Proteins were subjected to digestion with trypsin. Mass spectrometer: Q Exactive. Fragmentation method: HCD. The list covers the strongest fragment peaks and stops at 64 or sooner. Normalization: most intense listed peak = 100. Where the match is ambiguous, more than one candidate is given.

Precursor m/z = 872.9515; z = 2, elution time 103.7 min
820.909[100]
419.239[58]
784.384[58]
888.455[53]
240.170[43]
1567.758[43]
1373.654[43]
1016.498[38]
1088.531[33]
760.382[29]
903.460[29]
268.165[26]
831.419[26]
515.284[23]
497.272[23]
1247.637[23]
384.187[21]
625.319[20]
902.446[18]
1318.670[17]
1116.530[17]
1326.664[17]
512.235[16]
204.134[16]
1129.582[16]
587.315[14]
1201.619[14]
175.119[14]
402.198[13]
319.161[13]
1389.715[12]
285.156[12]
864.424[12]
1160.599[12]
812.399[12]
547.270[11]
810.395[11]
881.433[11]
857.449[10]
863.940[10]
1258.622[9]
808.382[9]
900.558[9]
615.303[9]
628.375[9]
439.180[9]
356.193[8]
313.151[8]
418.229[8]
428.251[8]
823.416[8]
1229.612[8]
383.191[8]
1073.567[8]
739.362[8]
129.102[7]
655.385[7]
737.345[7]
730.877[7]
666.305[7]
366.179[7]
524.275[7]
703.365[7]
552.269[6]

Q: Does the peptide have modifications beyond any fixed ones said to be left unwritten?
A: Yes. What should be reported: carbamidomethylation on K9.

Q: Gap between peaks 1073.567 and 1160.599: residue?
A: A gap of 87.032 fits serine (S), residue mass 87.032.

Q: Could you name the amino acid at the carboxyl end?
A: R, arginine.

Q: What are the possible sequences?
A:
1. VGQAAASSK[+57.0215]PGSIDPFR (confidence 0.90)

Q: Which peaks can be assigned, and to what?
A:
419.239 → y3
888.455 → y8
1247.637 → y11
1318.670 → y12
1326.664 → b14
175.119 → y1
1389.715 → y13
285.156 → b3
1160.599 → y10
857.449 → b9
863.940 → p-18^2+
356.193 → b4
823.416 → y16^2+
1073.567 → y9
129.102 → a2
730.877 → y14^2+

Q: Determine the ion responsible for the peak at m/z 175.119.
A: The signal at m/z 175.119 is annotated y1: the last residue (R), charge 1+.

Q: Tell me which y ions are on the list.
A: y1, y3, y8, y9, y10, y11, y12, y13, y14 and y16.